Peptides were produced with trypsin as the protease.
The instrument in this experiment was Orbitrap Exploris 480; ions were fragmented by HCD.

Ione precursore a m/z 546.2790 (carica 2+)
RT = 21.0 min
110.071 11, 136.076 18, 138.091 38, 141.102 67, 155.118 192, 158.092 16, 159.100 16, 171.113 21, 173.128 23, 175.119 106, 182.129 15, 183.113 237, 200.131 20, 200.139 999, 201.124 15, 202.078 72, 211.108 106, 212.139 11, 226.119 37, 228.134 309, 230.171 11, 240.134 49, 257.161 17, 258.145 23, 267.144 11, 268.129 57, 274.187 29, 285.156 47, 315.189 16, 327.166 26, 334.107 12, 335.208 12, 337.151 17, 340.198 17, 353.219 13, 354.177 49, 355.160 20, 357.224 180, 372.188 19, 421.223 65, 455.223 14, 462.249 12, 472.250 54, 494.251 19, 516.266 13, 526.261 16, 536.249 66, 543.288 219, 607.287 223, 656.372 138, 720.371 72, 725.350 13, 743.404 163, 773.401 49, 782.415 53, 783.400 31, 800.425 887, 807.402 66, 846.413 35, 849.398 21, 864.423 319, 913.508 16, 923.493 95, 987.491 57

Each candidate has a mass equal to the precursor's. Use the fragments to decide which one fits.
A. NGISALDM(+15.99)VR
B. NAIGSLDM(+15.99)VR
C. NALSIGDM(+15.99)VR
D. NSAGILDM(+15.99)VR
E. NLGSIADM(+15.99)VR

Answer: E

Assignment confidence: 0.99
Fragment assignments: 175.12 -> y1 | 274.19 -> y2 | 421.22 -> y3 | 536.25 -> y4 | 607.29 -> y5 | 720.37 -> y6 | 807.40 -> y7 | 864.42 -> y8 | 228.13 -> b2 | 285.16 -> b3 | 372.19 -> b4 | 158.09 -> y1-NH3 | 357.22 -> y3-CH4SO | 472.25 -> y4-CH4SO | 543.29 -> y5-CH4SO | 656.37 -> y6-CH4SO | 743.40 -> y7-CH4SO | 800.43 -> y8-CH4SO | 846.41 -> y8-H2O | 913.51 -> y9-CH4SO | 211.11 -> b2-NH3 | 267.14 -> b3-H2O | 268.13 -> b3-NH3 | 354.18 -> b4-H2O | 355.16 -> b4-NH3 | 200.14 -> a2 | 257.16 -> a3 | 171.11 -> LG internal | 173.13 -> SI-CO internal | 183.11 -> SI-H2O internal | 201.12 -> SI internal | 240.13 -> LGS-H2O internal | 258.15 -> LGS internal | 334.11 -> ADM(+15.99) internal